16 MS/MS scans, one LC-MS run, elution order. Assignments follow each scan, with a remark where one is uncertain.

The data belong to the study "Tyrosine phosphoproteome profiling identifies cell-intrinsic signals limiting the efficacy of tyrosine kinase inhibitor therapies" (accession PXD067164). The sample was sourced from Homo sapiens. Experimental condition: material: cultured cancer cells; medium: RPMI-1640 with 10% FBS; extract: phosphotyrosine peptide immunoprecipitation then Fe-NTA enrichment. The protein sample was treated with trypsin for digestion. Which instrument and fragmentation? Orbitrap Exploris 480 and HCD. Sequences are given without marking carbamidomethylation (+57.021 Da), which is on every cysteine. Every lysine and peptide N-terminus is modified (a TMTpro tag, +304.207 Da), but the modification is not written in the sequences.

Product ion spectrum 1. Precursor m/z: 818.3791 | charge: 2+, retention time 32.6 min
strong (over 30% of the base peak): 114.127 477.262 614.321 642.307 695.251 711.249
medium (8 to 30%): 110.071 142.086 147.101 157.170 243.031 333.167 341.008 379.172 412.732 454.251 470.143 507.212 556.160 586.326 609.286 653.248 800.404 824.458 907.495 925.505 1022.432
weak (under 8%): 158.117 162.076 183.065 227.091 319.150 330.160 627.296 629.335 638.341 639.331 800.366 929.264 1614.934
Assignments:
m/z 110.071: immonium H
m/z 379.172: internal PGSH
m/z 454.251: b6-H2O 2+
m/z 470.143: y3
m/z 477.262: b2
m/z 586.326: a3
m/z 614.321: b3
m/z 711.249: y6
m/z 824.458: b5
m/z 907.495: b6-H2O
m/z 925.505: b6
m/z 1022.432: y9
Proposed peptides:
  GDHPLTPGSHY[Phospho]A (0.90)
Modified residues: phosphorylation on Y11; Molecular formula: C63[13C]7H104N17[15N]2O24P; Protein match: Calcium release-activated calcium channel protein 1 (ORAI1, Q96D31); Position in protein: 290-301; Organism: Homo sapiens; Precursor neutral mass: 1634.744 Da; Order not shown by the fragments: G1-D2, P4-L5, P7-S9, H10-A12

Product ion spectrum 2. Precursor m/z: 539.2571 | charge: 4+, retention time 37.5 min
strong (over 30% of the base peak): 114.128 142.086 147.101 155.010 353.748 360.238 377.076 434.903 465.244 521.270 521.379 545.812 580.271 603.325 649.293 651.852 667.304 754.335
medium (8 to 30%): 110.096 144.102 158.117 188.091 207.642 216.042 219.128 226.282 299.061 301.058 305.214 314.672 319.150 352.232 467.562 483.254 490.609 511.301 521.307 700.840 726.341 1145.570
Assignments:
m/z 305.214: intact tag
m/z 353.748: y3 2+
m/z 465.244: b1
m/z 467.562: y9 3+
m/z 511.301: y6 2+
m/z 545.812: y7-H3PO4 2+
m/z 580.271: b2
m/z 603.325: y8-H3PO4 2+
m/z 649.293: b3-H2O
m/z 651.852: y9-H3PO4 2+
m/z 667.304: b3
m/z 700.840: y9 2+
m/z 726.341: a4
m/z 754.335: b4
Proposed peptides:
  CDSSPDS[Phospho]AEDVRK (0.99)
Modified residues: phosphorylation on S7; Molecular formula: C72[13C]14H143N20[15N]4O35PS; Precursor neutral mass: 2152.999 Da; Order not shown by the fragments: P5-S7, A8-D10, V11-K13

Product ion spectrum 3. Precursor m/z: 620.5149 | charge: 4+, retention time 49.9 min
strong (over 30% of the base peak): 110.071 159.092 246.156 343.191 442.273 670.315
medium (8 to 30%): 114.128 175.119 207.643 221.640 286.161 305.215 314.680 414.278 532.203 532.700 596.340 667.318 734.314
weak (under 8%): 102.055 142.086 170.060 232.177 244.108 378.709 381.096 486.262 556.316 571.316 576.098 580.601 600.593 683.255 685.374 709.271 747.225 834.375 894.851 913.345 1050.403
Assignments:
m/z 102.055: immonium E
m/z 110.071: immonium H
m/z 159.092: immonium W
m/z 175.119: y1
m/z 221.640: b1 2+
m/z 244.108: internal WG
m/z 246.156: y2
m/z 305.215: intact tag
m/z 314.680: b2 2+
m/z 343.191: b3 2+
m/z 378.709: b4 2+
m/z 381.096: internal HY[Phospho]
m/z 414.278: a1
m/z 442.273: b1
m/z 670.315: y6-CH4SO
m/z 683.255: y11 2+
m/z 685.374: b3
m/z 734.314: y6
m/z 913.345: y7-CH4SO
m/z 1050.403: y8-CH4SO
Proposed peptides:
  HWGAGWDGGHHY[Phospho]PEM[Oxidation]DAR (0.90)
Modified residues: phosphorylation on Y12 and oxidation on M15; Molecular formula: C100[13C]7H145N30[15N]2O33PS; Protein match: Cdc42 effector protein 1 (CDC42EP1, Q00587); Position in protein: 320-337; Organism: Homo sapiens; Precursor neutral mass: 2478.030 Da; Order not shown by the fragments: G5-D7, G8-Y12, P13-D16

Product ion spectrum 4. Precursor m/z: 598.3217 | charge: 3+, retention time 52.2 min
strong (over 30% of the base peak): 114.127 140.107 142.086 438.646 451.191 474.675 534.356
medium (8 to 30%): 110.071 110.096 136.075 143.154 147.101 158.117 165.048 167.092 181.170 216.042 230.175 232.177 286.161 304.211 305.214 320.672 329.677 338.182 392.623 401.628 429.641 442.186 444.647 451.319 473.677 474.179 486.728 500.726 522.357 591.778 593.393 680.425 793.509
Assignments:
m/z 110.071: immonium H
m/z 136.075: immonium Y
m/z 216.042: immonium Y(ph)
m/z 286.161: b2 2+
m/z 305.214: intact tag
m/z 320.672: b3-H2O 2+
m/z 329.677: b3 2+
m/z 442.186: b4-H2O 2+
m/z 451.191: b4 2+
m/z 451.319: y1
m/z 500.726: b5 2+
m/z 522.357: y2
m/z 591.778: b7-H2O 2+
m/z 593.393: y3
m/z 680.425: y4
m/z 793.509: y5
Proposed peptides:
  EHSY[Phospho]VLSAAK (0.98)
Modified residues: phosphorylation on Y4; Molecular formula: C65[13C]14H128N15[15N]4O25P; Protein match: Zinc finger protein 185 (ZNF185, O15231); Position in protein: 192-201; Organism: Homo sapiens; Precursor neutral mass: 1791.943 Da; Order not shown by the fragments: E1-H2

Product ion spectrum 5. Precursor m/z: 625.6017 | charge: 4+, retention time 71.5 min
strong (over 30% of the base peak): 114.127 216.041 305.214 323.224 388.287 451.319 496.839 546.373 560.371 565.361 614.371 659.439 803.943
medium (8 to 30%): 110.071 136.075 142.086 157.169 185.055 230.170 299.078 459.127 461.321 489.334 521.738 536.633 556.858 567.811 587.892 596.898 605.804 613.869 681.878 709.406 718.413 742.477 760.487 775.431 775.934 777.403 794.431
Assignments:
m/z 136.075: immonium Y
m/z 216.041: immonium Y(ph)
m/z 305.214: intact tag
m/z 451.319: y1
m/z 459.127: internal TY[Phospho]N
m/z 461.321: b3 2+
m/z 496.839: b4 2+
m/z 546.373: b5 2+
m/z 565.361: y2
m/z 587.892: b6-H2O 2+
m/z 596.898: b6 2+
m/z 709.406: b7-H2O 2+
m/z 718.413: b7 2+
m/z 775.431: b8 2+
m/z 775.934: b8 2+ M+1
m/z 777.403: y4-NH3
m/z 794.431: y4
m/z 803.943: b9 2+
Proposed peptides:
  KLAAVTY[Phospho]NGVDNNK (0.98)
Modified residues: phosphorylation on Y7; Molecular formula: C89[13C]21H183N22[15N]6O34P; Protein match: Septin-7 (SEPTIN7, Q16181); Position in protein: 313-326; Organism: Homo sapiens; Precursor neutral mass: 2498.378 Da; Order not shown by the fragments: K1-A3, D11-N12

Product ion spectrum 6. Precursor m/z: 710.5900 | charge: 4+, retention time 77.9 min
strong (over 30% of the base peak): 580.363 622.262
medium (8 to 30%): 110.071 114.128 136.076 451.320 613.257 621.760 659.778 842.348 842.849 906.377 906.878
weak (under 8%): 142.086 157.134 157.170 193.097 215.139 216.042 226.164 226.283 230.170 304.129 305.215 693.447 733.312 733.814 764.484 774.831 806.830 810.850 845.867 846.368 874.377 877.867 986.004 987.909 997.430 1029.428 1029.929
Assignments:
m/z 110.071: immonium H
m/z 136.076: immonium Y
m/z 216.042: immonium Y(ph)
m/z 226.164: y1 2+
m/z 305.215: intact tag
m/z 451.320: y1
m/z 580.363: y2
m/z 659.778: b7 2+
m/z 693.447: y3
m/z 733.312: b8 2+
m/z 733.814: b8 2+ M+1
m/z 764.484: y4
m/z 806.830: b9 2+
m/z 842.348: b10 2+
m/z 842.849: b10 2+ M+1
m/z 877.867: b11 2+
m/z 906.377: b12 2+
m/z 906.878: b12 2+ M+1
m/z 987.909: b13 2+
m/z 1029.428: b14-H2O 2+
m/z 1029.929: b14-NH3 2+
Proposed peptides:
  M[Oxidation]QQY[Phospho]TEHFM[Oxidation]AAGYTAIEK (0.99)
Modified residues: oxidation on M1, phosphorylation on Y4 and oxidation on M9; Molecular formula: C110[13C]14H190N25[15N]4O40PS2; Protein match: Ephrin type-A receptor 2 (EPHA2, P29317); Position in protein: 918-935; Organism: Homo sapiens; Precursor neutral mass: 2838.331 Da; Order not shown by the fragments: M1-H7

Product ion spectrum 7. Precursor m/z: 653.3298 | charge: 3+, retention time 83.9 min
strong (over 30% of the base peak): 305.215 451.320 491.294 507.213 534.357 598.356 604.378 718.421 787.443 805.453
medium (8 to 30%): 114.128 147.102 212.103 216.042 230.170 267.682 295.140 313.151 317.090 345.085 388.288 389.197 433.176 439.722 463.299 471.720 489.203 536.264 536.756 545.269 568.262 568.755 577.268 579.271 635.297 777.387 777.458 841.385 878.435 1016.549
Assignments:
m/z 212.103: internal PN
m/z 216.042: immonium Y(ph)
m/z 295.140: internal PNT-H2O
m/z 305.215: intact tag
m/z 313.151: internal PNT
m/z 317.090: internal TY[Phospho]-CO
m/z 345.085: internal TY[Phospho]
m/z 439.722: y4-CH4SO 2+
m/z 451.320: y1
m/z 463.299: a1
m/z 471.720: y4 2+
m/z 491.294: b1
m/z 534.357: y2-CH4SO
m/z 545.269: y6-CH4SO 2+
m/z 568.262: y6-H2O 2+
m/z 568.755: y6-NH3 2+
m/z 577.268: y6 2+
m/z 598.356: y2
m/z 604.378: b2
m/z 718.421: b3
m/z 777.387: y3-CH4SO
m/z 777.458: a4
m/z 787.443: b4-H2O
m/z 805.453: b4
m/z 841.385: y3
m/z 878.435: y4-CH4SO
m/z 1016.549: b6
Proposed peptides:
  WLNSPNTY[Phospho]M[Oxidation]K (0.99)
Modified residues: phosphorylation on Y8 and oxidation on M9; Molecular formula: C73[13C]14H135N16[15N]4O26PS; Protein match: Gamma-adducin (ADD3, Q9UEY8); Position in protein: 439-448; Organism: Homo sapiens; Precursor neutral mass: 1956.968 Da; Order not shown by the fragments: P5-N6

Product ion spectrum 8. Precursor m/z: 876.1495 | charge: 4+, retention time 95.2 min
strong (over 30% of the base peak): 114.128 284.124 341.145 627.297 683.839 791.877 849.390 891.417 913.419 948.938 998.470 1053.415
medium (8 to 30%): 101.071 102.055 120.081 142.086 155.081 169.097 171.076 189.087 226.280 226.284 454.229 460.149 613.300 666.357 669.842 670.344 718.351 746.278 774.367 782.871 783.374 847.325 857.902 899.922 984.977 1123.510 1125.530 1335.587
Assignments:
m/z 101.071: immonium Q
m/z 102.055: y1-H2O
m/z 155.081: internal GP
m/z 169.097: internal PA
m/z 189.087: y2-H2O
m/z 284.124: internal PAD
m/z 341.145: internal GPAD
m/z 460.149: internal PCDS
m/z 627.297: b8 2+
m/z 683.839: b9 2+
m/z 718.351: b10-H2O 2+
m/z 782.871: b11-H2O 2+
m/z 783.374: b11-H2O 2+ M+1
m/z 791.877: b11 2+
m/z 849.390: b12 2+
m/z 891.417: b4
m/z 913.419: b13 2+
m/z 948.938: b14 2+
m/z 998.470: b15 2+
m/z 1053.415: y10
m/z 1125.530: b6
Proposed peptides:
  Y[Phospho]TELPHGAISEDQAVGPADIPCDSTGQTST (0.90)
Modified residues: phosphorylation on Y1; Molecular formula: C138[13C]7H227N36[15N]2O58PS; Protein match: dCTP pyrophosphatase 1 (DCTPP1, Q9H773); Position in protein: 141-170; Organism: Homo sapiens; Precursor neutral mass: 3500.569 Da; Order not shown by the fragments: Y1-L4, P5-H6, G7-A8, S10-E11, G16-I20, P21-T30

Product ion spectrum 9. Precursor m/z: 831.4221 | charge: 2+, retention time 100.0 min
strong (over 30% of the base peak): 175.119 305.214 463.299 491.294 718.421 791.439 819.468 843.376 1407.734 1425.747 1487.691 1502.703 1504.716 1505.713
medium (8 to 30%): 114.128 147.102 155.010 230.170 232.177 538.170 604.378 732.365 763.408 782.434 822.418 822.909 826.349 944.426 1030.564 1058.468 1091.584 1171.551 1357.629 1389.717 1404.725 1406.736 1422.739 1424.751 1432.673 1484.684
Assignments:
m/z 175.119: y1
m/z 305.214: intact tag
m/z 463.299: a1
m/z 491.294: b1
m/z 604.378: b2
m/z 718.421: b3
m/z 782.434: prec-H3PO4 2+
m/z 819.468: b4
m/z 822.418: prec-H2O 2+
m/z 822.909: prec-NH3 2+
m/z 826.349: y6-NH3
m/z 843.376: y6
m/z 944.426: y7
m/z 1030.564: b6
m/z 1058.468: y8
m/z 1171.551: y9
Proposed peptides:
  WLNTPNTY[Phospho]LR (0.99)
Modified residues: phosphorylation on Y8; Molecular formula: C67[13C]7H114N17[15N]2O22P; Protein match: Beta-adducin (ADD2, P35612); Position in protein: 433-442; Organism: Homo sapiens; Precursor neutral mass: 1660.830 Da; Order not shown by the fragments: P5-N6, T7-L9

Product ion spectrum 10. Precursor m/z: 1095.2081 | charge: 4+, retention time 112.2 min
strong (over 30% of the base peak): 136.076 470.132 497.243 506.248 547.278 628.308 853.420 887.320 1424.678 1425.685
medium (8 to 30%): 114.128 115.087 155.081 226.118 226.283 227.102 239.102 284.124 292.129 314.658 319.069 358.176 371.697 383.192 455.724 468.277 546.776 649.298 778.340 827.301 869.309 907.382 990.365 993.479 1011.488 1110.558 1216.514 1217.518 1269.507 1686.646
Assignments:
m/z 136.076: immonium Y
m/z 226.118: internal GAP
m/z 239.102: y2
m/z 284.124: internal PGE
m/z 292.129: y3-H2O
m/z 358.176: internal PPY
m/z 383.192: internal PGEV
m/z 468.277: b1
m/z 470.132: internal PEY[Phospho]
m/z 628.308: b2
m/z 649.298: internal PPYYQ
m/z 778.340: internal PPYYQE
m/z 827.301: internal PEY[Phospho]PPY
m/z 853.420: b4
m/z 993.479: b6-H2O
m/z 1011.488: b6
m/z 1110.558: b7
m/z 1216.514: y10
m/z 1424.678: b11
m/z 1425.685: b11 M+1
Proposed peptides:
  YCPQGTVADGAPSGTGDCPDPGEVPEY[Phospho]PPYYQEEAGY (0.45)
  something unlisted (0.55)
Precursor neutral mass: 4376.803 Da

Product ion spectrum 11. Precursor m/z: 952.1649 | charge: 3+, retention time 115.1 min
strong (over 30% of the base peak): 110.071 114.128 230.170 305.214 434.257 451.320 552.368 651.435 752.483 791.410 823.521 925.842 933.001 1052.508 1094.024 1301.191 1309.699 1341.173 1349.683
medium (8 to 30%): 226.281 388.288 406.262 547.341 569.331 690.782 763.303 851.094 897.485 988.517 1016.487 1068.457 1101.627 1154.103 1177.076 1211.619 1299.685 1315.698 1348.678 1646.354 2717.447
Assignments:
m/z 305.214: intact tag
m/z 406.262: a1
m/z 434.257: b1
m/z 451.320: y1
m/z 547.341: b2
m/z 552.368: y2
m/z 651.435: y3
m/z 752.483: y4
m/z 791.410: b4
m/z 823.521: y5
m/z 988.517: y11-NH3 2+
m/z 1016.487: b11 2+
m/z 1094.024: b13-NH3 2+
m/z 1101.627: y7
Proposed peptides:
  EIEDAEKY[Phospho]SFMATVTK (0.95)
  EIEDAEKYS[Phospho]FMATVTK (0.05)
The fragments leave the site open.
Modified residues: phosphorylation on Y8; Molecular formula: C106[13C]21H204N21[15N]6O41PS; Protein match: S-adenosylhomocysteine hydrolase-like protein 1 (AHCYL1, O43865); Position in protein: 21-36; Organism: Homo sapiens; Precursor neutral mass: 2853.473 Da; Order not shown by the fragments: E3-D4, A5-S9, F10-M11

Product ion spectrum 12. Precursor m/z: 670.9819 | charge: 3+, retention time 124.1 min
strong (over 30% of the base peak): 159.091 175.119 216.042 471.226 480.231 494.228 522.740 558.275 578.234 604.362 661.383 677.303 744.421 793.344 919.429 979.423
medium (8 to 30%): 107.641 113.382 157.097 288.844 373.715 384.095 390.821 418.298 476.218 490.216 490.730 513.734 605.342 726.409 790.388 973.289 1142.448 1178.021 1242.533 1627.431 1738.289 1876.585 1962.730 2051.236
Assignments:
m/z 159.091: immonium W
m/z 175.119: y1
m/z 216.042: immonium Y(ph)
m/z 578.234: y5
m/z 677.303: y6
m/z 790.388: y7
m/z 793.344: b4
m/z 919.429: y8
m/z 979.423: b5
Proposed peptides:
  TSY[Phospho]GWIEIVGCADR (0.99)
Modified residues: phosphorylation on Y3; Molecular formula: C79[13C]7H133N20[15N]2O29PS; Protein match: Glycine--tRNA ligase (GARS1, P41250); Position in protein: 451-464; Organism: Homo sapiens; Precursor neutral mass: 2009.924 Da; Order not shown by the fragments: T1-G4, G10-D13

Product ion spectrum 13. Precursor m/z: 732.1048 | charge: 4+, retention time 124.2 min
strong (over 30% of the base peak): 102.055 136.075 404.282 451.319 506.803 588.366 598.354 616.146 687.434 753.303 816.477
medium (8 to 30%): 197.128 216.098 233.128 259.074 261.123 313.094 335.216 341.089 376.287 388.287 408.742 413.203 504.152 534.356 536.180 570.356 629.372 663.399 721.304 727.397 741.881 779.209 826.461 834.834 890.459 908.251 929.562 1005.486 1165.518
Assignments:
m/z 102.055: immonium E
m/z 136.075: immonium Y
m/z 216.098: internal TN
m/z 233.128: internal YP-CO
m/z 261.123: internal YP
m/z 313.094: internal PY[Phospho]-CO
m/z 341.089: internal PY[Phospho]
m/z 376.287: a1
m/z 404.282: b1
m/z 413.203: internal PSVE
m/z 451.319: y1
m/z 504.152: internal YPY[Phospho]
m/z 534.356: y2-CH4SO
m/z 570.356: b3-H2O
m/z 588.366: b3
m/z 598.354: y2
m/z 616.146: internal PY[Phospho]CD
m/z 663.399: y3-CH4SO
m/z 687.434: b4
m/z 721.304: y8-CH4SO 2+
m/z 727.397: y3
m/z 753.303: y8 2+
m/z 779.209: internal PY[Phospho]CDY
m/z 816.477: b5
m/z 826.461: y4-CH4SO
m/z 834.834: y9 2+
m/z 890.459: y4
m/z 908.251: internal PY[Phospho]CDYE
m/z 929.562: b6
m/z 1005.486: y5
m/z 1165.518: y6
Proposed peptides:
  VPSVELTNLYPY[Phospho]CDYEM[Oxidation]K (0.85)
  VPSVELTNLY[Phospho]PYCDYEM[Oxidation]K (0.15)
The fragments leave the site open.
Modified residues: phosphorylation on Y12 and oxidation on M17; Molecular formula: C116[13C]14H200N23[15N]4O42PS2; Protein match: Integrin beta-4 (ITGB4, P16144); Position in protein: 1178-1195; Organism: Homo sapiens; Precursor neutral mass: 2924.390 Da; Order not shown by the fragments: P2-S3, T7-L9, P11-Y12

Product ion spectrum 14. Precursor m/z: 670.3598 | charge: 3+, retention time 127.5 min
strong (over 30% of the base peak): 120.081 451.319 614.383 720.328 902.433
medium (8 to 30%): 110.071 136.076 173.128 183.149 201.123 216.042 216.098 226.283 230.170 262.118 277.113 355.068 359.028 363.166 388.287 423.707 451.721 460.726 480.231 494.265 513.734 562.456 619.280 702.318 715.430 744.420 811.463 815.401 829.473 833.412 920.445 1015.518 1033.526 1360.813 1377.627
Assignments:
m/z 120.081: immonium F
m/z 136.076: immonium Y
m/z 173.128: internal LS-CO
m/z 201.123: internal LS
m/z 216.042: immonium Y(ph)
m/z 216.098: internal NT
m/z 262.118: internal FN
m/z 363.166: internal FNT
m/z 451.319: y1
m/z 614.383: y2
m/z 619.280: b2
m/z 702.318: b3-H2O
m/z 715.430: y3
m/z 720.328: b3
m/z 811.463: y4-H2O
m/z 815.401: b4-H2O
m/z 829.473: y4
m/z 833.412: b4
m/z 902.433: b5-H2O
m/z 920.445: b5
m/z 1015.518: b6-H2O
m/z 1033.526: b6
Proposed peptides:
  Y[Phospho]ATLSLFNTYK (0.99)
Modified residues: phosphorylation on Y1; Molecular formula: C79[13C]14H144N15[15N]4O27P; Protein match: Protein PRRC2C (PRRC2C, Q9Y520); Position in protein: 17-27; Organism: Homo sapiens; Precursor neutral mass: 2008.058 Da; Order not shown by the fragments: Y1-A2

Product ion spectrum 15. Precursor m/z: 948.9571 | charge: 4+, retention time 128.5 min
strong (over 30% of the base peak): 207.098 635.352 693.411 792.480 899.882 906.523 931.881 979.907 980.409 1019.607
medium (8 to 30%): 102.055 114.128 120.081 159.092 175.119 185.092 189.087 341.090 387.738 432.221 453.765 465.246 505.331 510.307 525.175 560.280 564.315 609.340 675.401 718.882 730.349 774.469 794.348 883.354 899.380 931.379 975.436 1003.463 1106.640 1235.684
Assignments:
m/z 102.055: immonium E
m/z 175.119: y1
m/z 432.221: y4
m/z 505.331: b2
m/z 560.280: y6
m/z 675.401: b4-H2O
m/z 693.411: b4
m/z 730.349: y8-CH4SO
m/z 774.469: b5-H2O
m/z 792.480: b5
m/z 794.348: y8
m/z 899.380: y16-CH4SO 2+
m/z 899.882: y16-CH4SO 2+ M+1
m/z 906.523: b6
m/z 931.379: y16 2+
m/z 931.881: y16 2+ M+1
m/z 979.907: y17 2+
m/z 980.409: y17 2+ M+1
m/z 1003.463: y10-CH4SO
m/z 1019.607: b7
m/z 1106.640: b8
m/z 1235.684: b9
Proposed peptides:
  SISTVNLSENSSVVIPPPDY[Phospho]LECLSM[Oxidation]GAAADR (0.90)
Modified residues: phosphorylation on Y20 and oxidation on M26; Molecular formula: C152[13C]7H260N39[15N]2O59PS2; Protein match: BAR/IMD domain-containing adapter protein 2-like 1 (BAIAP2L1, Q9UHR4); Position in protein: 420-451; Organism: Homo sapiens; Precursor neutral mass: 3791.799 Da; Order not shown by the fragments: S1-I2, S3-T4, N10-I15, P17-L24, S25-M26, G27-A28, A29-D31

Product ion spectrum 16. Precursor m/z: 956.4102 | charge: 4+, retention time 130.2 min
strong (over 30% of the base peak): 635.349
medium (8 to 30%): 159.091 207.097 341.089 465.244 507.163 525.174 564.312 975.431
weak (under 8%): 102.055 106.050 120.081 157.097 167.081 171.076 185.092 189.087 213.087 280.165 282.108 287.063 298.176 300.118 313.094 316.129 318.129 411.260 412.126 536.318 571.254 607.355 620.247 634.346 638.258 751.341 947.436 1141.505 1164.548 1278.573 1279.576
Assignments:
m/z 102.055: immonium E
m/z 106.050: y1
m/z 120.081: immonium F
m/z 159.091: immonium W
m/z 189.087: y2-H2O
m/z 207.097: y2
m/z 313.094: internal PY[Phospho]-CO
m/z 316.129: internal WE
m/z 318.129: y3-H2O
m/z 341.089: internal PY[Phospho]
m/z 412.126: internal APY[Phospho]
m/z 465.244: b1
m/z 536.318: a2
m/z 564.312: b2
m/z 607.355: a3
m/z 635.349: b3
m/z 947.436: a5
m/z 975.431: b5
m/z 1141.505: b7-H3PO4
m/z 1278.573: y11-H2O
m/z 1279.576: y11-H2O M+1
Proposed peptides:
  CVAPY[Phospho]PS[Phospho]LLSSEDNADDEVDTRPASFWETS (0.50)
  something unlisted (0.50)
Precursor neutral mass: 3821.612 Da